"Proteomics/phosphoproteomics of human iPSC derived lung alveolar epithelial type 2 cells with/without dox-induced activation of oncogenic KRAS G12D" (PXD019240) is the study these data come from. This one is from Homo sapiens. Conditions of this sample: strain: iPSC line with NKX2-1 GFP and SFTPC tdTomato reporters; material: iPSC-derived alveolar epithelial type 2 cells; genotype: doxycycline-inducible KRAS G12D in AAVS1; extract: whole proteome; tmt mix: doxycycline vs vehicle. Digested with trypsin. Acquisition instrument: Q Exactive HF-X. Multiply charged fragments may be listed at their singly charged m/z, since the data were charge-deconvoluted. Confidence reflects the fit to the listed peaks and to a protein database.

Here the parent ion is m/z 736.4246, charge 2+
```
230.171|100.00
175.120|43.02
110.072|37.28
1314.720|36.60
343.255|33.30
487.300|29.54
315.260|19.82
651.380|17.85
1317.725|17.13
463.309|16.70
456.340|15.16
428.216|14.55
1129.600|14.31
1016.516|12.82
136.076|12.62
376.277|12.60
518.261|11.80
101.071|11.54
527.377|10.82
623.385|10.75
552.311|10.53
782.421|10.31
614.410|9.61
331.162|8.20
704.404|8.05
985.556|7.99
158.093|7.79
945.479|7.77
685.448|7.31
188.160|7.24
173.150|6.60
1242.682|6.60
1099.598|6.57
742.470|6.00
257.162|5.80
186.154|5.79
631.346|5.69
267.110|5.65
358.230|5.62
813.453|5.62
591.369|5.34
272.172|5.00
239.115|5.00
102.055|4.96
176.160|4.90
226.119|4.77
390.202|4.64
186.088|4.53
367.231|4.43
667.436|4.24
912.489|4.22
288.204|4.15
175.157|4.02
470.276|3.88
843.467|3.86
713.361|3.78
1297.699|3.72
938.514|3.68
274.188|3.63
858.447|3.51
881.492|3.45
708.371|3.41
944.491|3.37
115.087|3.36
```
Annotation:
230.171	tag ion
175.120	y1+
343.255	b1+
487.300	y4+
315.260	a1+
456.340	b2+
428.216	int DNVV
1129.600	y11+
1016.516	y10+
101.071	Imm-Q
527.377	b3+
614.410	b4+
985.556	b8+
158.093	y1-NH3+
945.479	y9+
685.448	b5+
1099.598	b9+
742.470	b6+
257.162	y2-NH3+
667.436	b5-H2O+
470.276	y4-NH3+
713.361	y6-NH3+
274.188	y2+
858.447	y8+
ID: [TMT6plex]-LLASAGQDNVVR (99%)
PTMs: a TMT 6/10/11-plex tag on the N-terminus | Theoretical neutral mass: 1470.8357 Da | Precursor mass error: -0.7 ppm | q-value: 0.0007 | Neutral mass: 1470.835 Da | Residues the ladder does not order: Q7-D8